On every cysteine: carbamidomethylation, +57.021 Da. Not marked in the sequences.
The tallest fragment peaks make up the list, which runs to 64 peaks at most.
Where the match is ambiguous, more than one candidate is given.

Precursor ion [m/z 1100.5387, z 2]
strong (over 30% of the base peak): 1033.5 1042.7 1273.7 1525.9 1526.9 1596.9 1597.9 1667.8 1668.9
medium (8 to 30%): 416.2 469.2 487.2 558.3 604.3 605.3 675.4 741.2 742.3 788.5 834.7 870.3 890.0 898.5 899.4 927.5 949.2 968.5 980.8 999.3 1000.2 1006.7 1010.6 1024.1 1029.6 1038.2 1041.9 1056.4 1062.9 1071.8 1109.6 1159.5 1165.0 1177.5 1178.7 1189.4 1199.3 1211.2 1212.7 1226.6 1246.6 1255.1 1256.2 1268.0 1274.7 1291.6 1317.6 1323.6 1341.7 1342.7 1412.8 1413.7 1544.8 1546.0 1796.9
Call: DSPNEISAIREEALAAGATDAV, probability 99%
PTMs: none; Chemical formula: C91H150N26O37; Explained intensity: 56%; Bond coverage: 11 of 21; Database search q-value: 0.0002; Source protein: C-1-tetrahydrofolate synthase, cytoplasmic (SPBC839.16, Q8WZJ7); Position in protein: 764-785; Neutral mass: 2199.063 Da
Peak annotations: y7 604.3, y8 675.4, y9 788.5, y13 1273.7, y16 1544.8, b9 927.5, b11 1212.7, b12 1341.7, b13 1412.8, b14 1525.9, b15 1596.9, b16 1667.8, b16++ 834.7, b18++ 898.5, b19++ 949.2, b20++ 1006.7, y7 M+1 605.3, y13 M+1 1274.7, b12 M+1 1342.7, b13 M+1 1413.7, b14 M+1 1526.9, b15 M+1 1597.9, b16 M+1 1668.9

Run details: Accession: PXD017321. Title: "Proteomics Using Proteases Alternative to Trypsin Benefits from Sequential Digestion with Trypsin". Sample organism: Schizosaccharomyces pombe OY26. Conditions of this sample: strain: oy26; material: whole cell lysate; extract: in-gel digest with AspN. The protein sample was treated with Asp-N for digestion. Acquired on LTQ Orbitrap Elite with CID. Fragment tolerance: 0.5 m/z.